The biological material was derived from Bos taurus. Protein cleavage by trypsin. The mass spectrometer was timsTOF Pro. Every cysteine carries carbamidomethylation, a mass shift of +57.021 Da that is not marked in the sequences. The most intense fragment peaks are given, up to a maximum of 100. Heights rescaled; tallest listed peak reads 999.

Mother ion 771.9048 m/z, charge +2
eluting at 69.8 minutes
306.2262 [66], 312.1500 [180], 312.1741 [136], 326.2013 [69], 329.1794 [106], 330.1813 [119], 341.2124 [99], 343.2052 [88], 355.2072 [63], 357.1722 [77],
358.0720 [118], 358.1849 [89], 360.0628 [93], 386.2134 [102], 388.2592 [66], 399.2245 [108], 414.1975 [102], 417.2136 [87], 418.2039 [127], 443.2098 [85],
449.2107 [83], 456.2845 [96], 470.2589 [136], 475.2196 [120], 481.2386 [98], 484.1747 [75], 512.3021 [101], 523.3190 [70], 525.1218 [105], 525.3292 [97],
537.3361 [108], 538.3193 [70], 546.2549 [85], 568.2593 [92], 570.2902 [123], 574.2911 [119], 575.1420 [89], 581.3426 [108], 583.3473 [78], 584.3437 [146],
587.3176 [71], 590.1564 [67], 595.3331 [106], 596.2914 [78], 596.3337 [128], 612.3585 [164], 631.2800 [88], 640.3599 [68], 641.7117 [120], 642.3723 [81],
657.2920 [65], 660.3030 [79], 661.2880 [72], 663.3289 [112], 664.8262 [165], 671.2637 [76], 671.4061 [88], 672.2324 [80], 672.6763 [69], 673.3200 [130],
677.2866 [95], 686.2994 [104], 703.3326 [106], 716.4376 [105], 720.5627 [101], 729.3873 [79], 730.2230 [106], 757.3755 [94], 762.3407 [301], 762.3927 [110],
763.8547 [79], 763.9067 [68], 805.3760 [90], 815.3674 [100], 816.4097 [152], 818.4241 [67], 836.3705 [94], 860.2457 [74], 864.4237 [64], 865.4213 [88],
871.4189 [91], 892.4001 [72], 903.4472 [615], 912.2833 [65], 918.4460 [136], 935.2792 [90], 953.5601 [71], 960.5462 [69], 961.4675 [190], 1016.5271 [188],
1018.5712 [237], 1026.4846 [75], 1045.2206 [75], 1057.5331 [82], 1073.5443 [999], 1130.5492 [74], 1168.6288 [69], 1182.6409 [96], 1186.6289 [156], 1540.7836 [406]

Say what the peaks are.
418.2039 [y3]; 475.2196 [y4]; 574.2911 [y5]; 703.3326 [y6]; 816.4097 [y7]; 903.4472 [y8]; 1016.5271 [y9]; 1073.5443 [y10]; 1186.6289 [y11]; 357.1722 [b4]; 470.2589 [b5]; 640.3599 [b7]; 686.2994 [y6-17]; 1168.6288 [y11-18]; 329.1794 [a4]

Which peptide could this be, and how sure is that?
LDGALGLSLEVGENR
Conf.: high, 99%

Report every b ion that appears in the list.
b4, b5 and b7.

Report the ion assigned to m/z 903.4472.
Ion y8 is the peak at m/z 903.4472: the last 8 residues (SLEVGENR), charge 1+.

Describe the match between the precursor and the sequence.
Compared with the calculated m/z (771.9097), the error amounts to -6.4 ppm.